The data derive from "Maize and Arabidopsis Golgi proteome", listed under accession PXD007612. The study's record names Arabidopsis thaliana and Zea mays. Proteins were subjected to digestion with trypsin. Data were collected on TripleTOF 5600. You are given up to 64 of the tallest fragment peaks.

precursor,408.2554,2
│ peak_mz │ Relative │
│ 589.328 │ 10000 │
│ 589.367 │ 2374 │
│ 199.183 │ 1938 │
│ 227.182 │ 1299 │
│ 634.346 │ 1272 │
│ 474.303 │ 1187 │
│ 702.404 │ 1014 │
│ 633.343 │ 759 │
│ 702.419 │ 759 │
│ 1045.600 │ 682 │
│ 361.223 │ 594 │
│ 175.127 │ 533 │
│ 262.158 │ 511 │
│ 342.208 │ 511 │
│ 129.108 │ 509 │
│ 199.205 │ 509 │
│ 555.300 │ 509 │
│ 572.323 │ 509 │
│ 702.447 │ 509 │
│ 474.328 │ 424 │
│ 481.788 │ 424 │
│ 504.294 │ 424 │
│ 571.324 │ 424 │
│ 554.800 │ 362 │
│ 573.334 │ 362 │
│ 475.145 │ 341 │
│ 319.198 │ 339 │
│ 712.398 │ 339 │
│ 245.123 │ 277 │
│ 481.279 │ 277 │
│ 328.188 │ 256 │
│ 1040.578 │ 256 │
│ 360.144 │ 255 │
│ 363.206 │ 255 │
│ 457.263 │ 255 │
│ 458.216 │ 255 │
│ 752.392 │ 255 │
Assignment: IIDIVSR (confidence 99%)
Modified residues: none
Error: +6.1 ppm
Matched intensity: 61%
Cleavages seen: 6 of 6
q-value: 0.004
Order not fixed by the main ion series: none
Marked peaks: {"175.127": "y1+", "199.183": "a2+", "227.182": "b2+", "245.123": "y2-NH3+", "262.158": "y2+", "328.188": "int DIV", "342.208": "b3+", "361.223": "y3+", "457.263": "y4-NH3+", "474.303": "y4+", "571.324": "y5-H2O+", "572.323": "y5-NH3+", "573.334": "y5-NH3+ 13C", "589.328": "y5+", "702.419": "y6+"}